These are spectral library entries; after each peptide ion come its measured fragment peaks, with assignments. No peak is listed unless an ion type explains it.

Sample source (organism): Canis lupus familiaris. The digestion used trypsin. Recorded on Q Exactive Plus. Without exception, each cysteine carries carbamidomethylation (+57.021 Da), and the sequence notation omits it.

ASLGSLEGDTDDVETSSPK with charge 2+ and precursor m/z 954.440
{145.061, 6} <internal-GS>
{147.112, 11} <y1+>
{159.077, 9} <b2+>
{171.113, 5} <internal-LG>
{173.129, 18} <internal-SL-CO>
{201.123, 21} <internal-SL>
{229.118, 6} <internal-VE>
{243.134, 14} <internal-LE>
{244.166, 50} <y2+>
{254.150, 19} <b3-H2O+>
{258.145, 25} <internal-SLG>
{301.187, 10} <a4+>
{329.182, 12} <b4+>
{331.199, 16} <y3+>
{387.188, 13} <internal-GSLE>
{398.203, 14} <b5-H2O+>
{416.213, 6} <b5+>
{418.229, 13} <y4+>
{511.288, 13} <b6-H2O+>
{519.278, 36} <y5+>
{648.320, 32} <y6+>
{747.386, 25} <y7+>
{862.420, 20} <y8+>
{977.445, 18} <y9+>
{1078.495, 39} <y10+>
{1193.514, 18} <y11+>
{1232.519, 12} <y12-H2O+>
{1250.540, 100} <y12+>
{1379.579, 65} <y13+>
{1492.657, 24} <y14+>
{1579.697, 16} <y15+>
{1636.702, 24} <y16+>
How sure: 0.99

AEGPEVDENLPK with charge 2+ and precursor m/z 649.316
{102.055, 25} <imm E>
{129.102, 51} <y1-H2O+>
{147.113, 33} <y1+>
{173.092, 47} <a2+>
{201.087, 32} <b2+>
{244.166, 100} <y2+>
{258.108, 9} <b3+>
{284.124, 32} <internal-EGP>
{326.171, 7} <internal-PEV>
{357.249, 8} <y3+>
{359.119, 14} <internal-DEN>
{383.191, 5} <internal-GPEV>
{441.195, 5} <internal-PEVD>
{458.187, 5} <internal-VDEN>
{471.293, 8} <y4+>
{472.206, 6} <internal-DENL>
{511.758, 5} <y9-H2O++>
{520.767, 23} <y9++>
{600.336, 16} <y5+>
{715.361, 41} <y6+>
{814.430, 33} <y7+>
{943.475, 22} <y8+>
{1040.526, 7} <y9+>
{1097.542, 13} <y10+>
How sure: 0.99